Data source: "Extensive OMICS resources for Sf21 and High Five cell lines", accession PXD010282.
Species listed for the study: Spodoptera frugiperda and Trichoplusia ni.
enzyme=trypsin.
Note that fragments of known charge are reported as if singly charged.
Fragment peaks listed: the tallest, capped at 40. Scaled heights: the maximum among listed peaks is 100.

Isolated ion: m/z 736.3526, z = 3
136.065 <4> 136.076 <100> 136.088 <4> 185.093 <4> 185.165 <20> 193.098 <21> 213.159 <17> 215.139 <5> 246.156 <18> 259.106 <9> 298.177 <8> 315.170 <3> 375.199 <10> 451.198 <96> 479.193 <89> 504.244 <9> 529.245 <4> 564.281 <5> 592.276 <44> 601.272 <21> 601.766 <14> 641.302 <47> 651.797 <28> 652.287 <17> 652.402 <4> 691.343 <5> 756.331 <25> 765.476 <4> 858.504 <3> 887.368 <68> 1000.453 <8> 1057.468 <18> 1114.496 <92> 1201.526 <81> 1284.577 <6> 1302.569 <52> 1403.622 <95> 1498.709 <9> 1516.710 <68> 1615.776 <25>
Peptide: [-17.0265]-QFGYLVLTTSGGIMDHEEAR
ID confidence: 99%
Next best: none
Mods: cyclisation to pyroglutamate on the N-terminus
Formula: C97H147N25O32S
Mass error: -0.2 ppm
Backbone bonds with an ion: 16 of 19
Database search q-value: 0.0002
Observed mass: 2206.036 Da
Fragment assignments:
136.065 <4>[?] 136.076 <100>[immonium Y] 136.088 <4>[?] 185.093 <4>[?] 185.165 <20>[int LV-CO] 193.098 <21>[?] 213.159 <17>[int LV] 215.139 <5>[int LT] 246.156 <18>[y2] 259.106 <9>[b2] 298.177 <8>[?] 315.170 <3>[?] 375.199 <10>[y3] 451.198 <96>[a4] 479.193 <89>[b4] 504.244 <9>[y4] 529.245 <4>[y9²⁺] 564.281 <5>[a5] 592.276 <44>[b5] 601.272 <21>[y11²⁺] 601.766 <14>[?] 641.302 <47>[y5] 651.797 <28>[y12²⁺] 652.287 <17>[?] 652.402 <4>[?] 691.343 <5>[b6] 756.331 <25>[y6] 765.476 <4>[?] 858.504 <3>[?] 887.368 <68>[y7] 1000.453 <8>[y8] 1057.468 <18>[y9] 1114.496 <92>[y10] 1201.526 <81>[y11] 1284.577 <6>[y12-H2O] 1302.569 <52>[y12] 1403.622 <95>[y13] 1498.709 <9>[y14-H2O] 1516.710 <68>[y14] 1615.776 <25>[y15]